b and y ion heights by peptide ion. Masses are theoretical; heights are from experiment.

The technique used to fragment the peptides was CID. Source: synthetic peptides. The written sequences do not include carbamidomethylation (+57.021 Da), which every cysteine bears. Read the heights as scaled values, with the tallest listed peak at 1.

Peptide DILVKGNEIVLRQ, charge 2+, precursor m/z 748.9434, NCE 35
Masse 229.118 Int. 0.090 b2
Masse 303.178 Int. 0.050 y2
Masse 342.202 Int. 0.260 b3
Masse 416.262 Int. 0.080 y3
Masse 441.271 Int. 0.100 b4
Masse 515.330 Int. 0.110 y4
Masse 528.812 Int. 0.290 y9^2+
Masse 569.366 Int. 0.020 b5
Masse 578.346 Int. 0.180 y10^2+
Masse 626.387 Int. 0.050 b6
Masse 628.414 Int. 0.120 y5
Masse 634.888 Int. 0.170 y11^2+
Masse 675.909 Int. 0.270 b12^2+
Masse 691.430 Int. 0.280 y12^2+
Masse 740.430 Int. 0.160 b7
Masse 757.457 Int. 0.040 y6
Masse 869.473 Int. 0.030 b8
Masse 871.500 Int. 0.100 y7
Masse 928.521 Int. 1.000 y8
Masse 982.557 Int. 0.030 b9
Masse 1056.616 Int. 0.500 y9
Masse 1081.625 Int. 0.030 b10
Masse 1155.684 Int. 0.110 y10
Masse 1194.709 Int. 0.030 b11
Masse 1268.769 Int. 0.020 y11

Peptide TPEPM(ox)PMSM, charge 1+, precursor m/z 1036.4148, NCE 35
Masse 328.150 Int. 0.010 b3
Masse 425.203 Int. 0.020 b4
Masse 465.184 Int. 0.400 y4
Masse 572.238 Int. 0.260 b5
Masse 612.219 Int. 0.040 y5
Masse 709.272 Int. 1.000 y6
Masse 800.332 Int. 0.120 b7
Masse 838.314 Int. 0.060 y7
Masse 887.364 Int. 0.110 b8
Masse 935.367 Int. 0.050 y8

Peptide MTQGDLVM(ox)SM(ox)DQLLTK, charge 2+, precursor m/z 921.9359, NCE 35
Masse 361.154 Int. 0.160 b3
Masse 418.175 Int. 0.020 b4
Masse 474.329 Int. 0.110 y4
Masse 533.202 Int. 0.100 b5
Masse 599.296 Int. 0.050 y10^2+
Masse 602.387 Int. 0.150 y5
Masse 646.286 Int. 0.110 b6
Masse 655.838 Int. 0.020 y11^2+
Masse 717.414 Int. 0.180 y6
Masse 745.355 Int. 0.240 b7
Masse 805.892 Int. 0.330 y14^2+
Masse 856.416 Int. 0.190 y15^2+
Masse 864.450 Int. 0.140 y7
Masse 892.390 Int. 0.190 b8
Masse 951.482 Int. 0.490 y8
Masse 979.422 Int. 0.030 b9
Masse 1098.517 Int. 1.000 y9
Masse 1126.458 Int. 0.050 b10
Masse 1197.585 Int. 0.520 y10
Masse 1241.485 Int. 0.120 b11
Masse 1310.669 Int. 0.230 y11
Masse 1369.543 Int. 0.100 b12
Masse 1425.696 Int. 0.110 y12
Masse 1482.627 Int. 0.390 b13
Masse 1595.711 Int. 0.180 b14
Masse 1610.776 Int. 0.030 y14
Masse 1696.759 Int. 0.080 b15

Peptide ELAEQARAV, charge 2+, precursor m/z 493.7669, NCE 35
Masse 189.123 Int. 0.180 y2
Masse 243.134 Int. 0.140 b2
Masse 272.664 Int. 0.040 y5^2+
Masse 314.171 Int. 0.080 b3
Masse 337.185 Int. 0.130 y6^2+
Masse 345.224 Int. 0.530 y3
Masse 372.704 Int. 0.360 y7^2+
Masse 399.709 Int. 0.060 b7^2+
Masse 416.262 Int. 1.000 y4
Masse 429.246 Int. 0.060 y8^2+
Masse 435.227 Int. 0.540 b8^2+
Masse 443.214 Int. 0.120 b4
Masse 544.320 Int. 0.840 y5
Masse 571.272 Int. 0.080 b5
Masse 642.309 Int. 0.090 b6
Masse 673.363 Int. 0.370 y6
Masse 744.400 Int. 0.530 y7
Masse 798.410 Int. 0.160 b7
Masse 869.448 Int. 0.080 b8

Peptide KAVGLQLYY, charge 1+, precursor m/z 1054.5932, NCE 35
Masse 299.208 Int. 0.020 b3
Masse 469.313 Int. 0.160 b5
Masse 586.287 Int. 0.010 y4
Masse 597.372 Int. 0.170 b6
Masse 710.456 Int. 0.510 b7
Masse 756.393 Int. 0.020 y6
Masse 855.461 Int. 0.200 y7
Masse 873.519 Int. 1.000 b8
Masse 926.498 Int. 0.040 y8

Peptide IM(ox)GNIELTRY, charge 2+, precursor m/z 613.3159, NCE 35
Masse 182.081 Int. 0.069 y1
Masse 261.127 Int. 0.125 b2
Masse 318.148 Int. 0.042 b3
Masse 338.182 Int. 0.222 y2
Masse 432.191 Int. 0.458 b4
Masse 439.230 Int. 0.292 y3
Masse 454.745 Int. 0.014 y7^2+
Masse 483.256 Int. 0.014 y8^2+
Masse 522.779 Int. 1.000 b9^2+
Masse 545.275 Int. 0.208 b5
Masse 552.314 Int. 0.250 y4
Masse 556.774 Int. 0.194 y9^2+
Masse 674.318 Int. 0.056 b6
Masse 681.357 Int. 0.486 y5
Masse 787.402 Int. 0.097 b7
Masse 794.441 Int. 0.111 y6
Masse 888.450 Int. 0.028 b8
Masse 908.484 Int. 0.042 y7
Masse 965.505 Int. 0.875 y8
Masse 1044.551 Int. 0.042 b9
Masse 1112.541 Int. 0.056 y9

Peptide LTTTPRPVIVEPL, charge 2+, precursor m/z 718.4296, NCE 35
Masse 229.155 Int. 0.310 y2
Masse 358.197 Int. 0.140 y3
Masse 417.234 Int. 0.020 b4
Masse 457.266 Int. 0.040 y4
Masse 539.835 Int. 0.050 b10^2+
Masse 570.350 Int. 0.030 y5
Masse 604.356 Int. 0.100 b11^2+
Masse 611.364 Int. 0.040 y11^2+
Masse 652.882 Int. 0.110 b12^2+
Masse 661.888 Int. 0.020 y12^2+
Masse 670.388 Int. 0.040 b6
Masse 766.471 Int. 0.020 y7
Masse 866.509 Int. 0.050 b8
Masse 979.594 Int. 0.210 b9
Masse 1019.625 Int. 0.080 y9
Masse 1078.662 Int. 0.470 b10
Masse 1120.672 Int. 0.020 y10
Masse 1207.704 Int. 1.000 b11
Masse 1221.720 Int. 0.020 y11

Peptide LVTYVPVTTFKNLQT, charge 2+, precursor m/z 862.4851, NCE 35
Masse 314.207 Int. 0.050 b3
Masse 477.271 Int. 0.070 b4
Masse 526.293 Int. 0.010 y9^2+
Masse 624.353 Int. 0.120 y11^2+
Masse 625.363 Int. 0.080 b11^2+
Masse 673.392 Int. 0.080 b6
Masse 682.385 Int. 0.010 b12^2+
Masse 705.885 Int. 0.170 y12^2+
Masse 738.927 Int. 0.070 b13^2+
Masse 756.409 Int. 0.210 y13^2+
Masse 772.460 Int. 0.020 b7
Masse 805.943 Int. 0.030 y14^2+
Masse 1051.578 Int. 0.260 y9
Masse 1148.631 Int. 0.020 y10
Masse 1247.699 Int. 1.000 y11
Masse 1249.719 Int. 0.030 b11
Masse 1410.763 Int. 0.040 y12
Masse 1511.810 Int. 0.040 y13

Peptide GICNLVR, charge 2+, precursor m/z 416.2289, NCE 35
Masse 171.113 Int. 0.190 b2
Masse 175.119 Int. 0.190 y1
Masse 274.187 Int. 0.210 y2
Masse 331.143 Int. 0.930 b3
Masse 387.271 Int. 0.070 y3
Masse 445.186 Int. 0.020 b4
Masse 501.314 Int. 0.270 y4
Masse 558.270 Int. 0.110 b5
Masse 657.339 Int. 0.150 b6
Masse 661.345 Int. 1.000 y5

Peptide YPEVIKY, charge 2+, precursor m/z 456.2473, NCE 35
Masse 182.081 Int. 0.630 y1
Masse 261.123 Int. 0.163 b2
Masse 261.668 Int. 0.022 y4^2+
Masse 310.176 Int. 0.293 y2
Masse 326.189 Int. 0.043 y5^2+
Masse 365.710 Int. 0.283 b6^2+
Masse 374.716 Int. 1.000 y6^2+
Masse 390.166 Int. 0.087 b3
Masse 423.260 Int. 0.120 y3
Masse 489.234 Int. 0.076 b4
Masse 522.329 Int. 0.109 y4
Masse 602.318 Int. 0.228 b5
Masse 651.371 Int. 0.424 y5
Masse 730.413 Int. 0.533 b6
Masse 748.424 Int. 0.315 y6

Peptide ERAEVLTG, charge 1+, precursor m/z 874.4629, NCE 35
Masse 286.151 Int. 0.060 b2
Masse 357.188 Int. 0.060 b3
Masse 486.231 Int. 0.260 b4
Masse 585.299 Int. 0.130 b5
Masse 698.383 Int. 0.150 b6
Masse 745.420 Int. 1.000 y7
Masse 799.431 Int. 0.120 b7

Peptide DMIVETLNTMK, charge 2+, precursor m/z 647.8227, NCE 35
Masse 247.075 Int. 0.250 b2
Masse 278.153 Int. 0.020 y2
Masse 360.159 Int. 0.400 b3
Masse 379.201 Int. 0.080 y3
Masse 459.227 Int. 0.260 b4
Masse 493.244 Int. 0.300 y4
Masse 524.789 Int. 0.140 y9^2+
Masse 588.270 Int. 0.140 b5
Masse 590.309 Int. 0.040 y10^2+
Masse 606.328 Int. 0.130 y5
Masse 689.317 Int. 0.090 b6
Masse 707.376 Int. 0.280 y6
Masse 802.401 Int. 0.160 b7
Masse 836.418 Int. 0.710 y7
Masse 916.444 Int. 0.060 b8
Masse 935.487 Int. 1.000 y8
Masse 1017.492 Int. 0.050 b9
Masse 1048.571 Int. 0.230 y9
Masse 1148.533 Int. 0.050 b10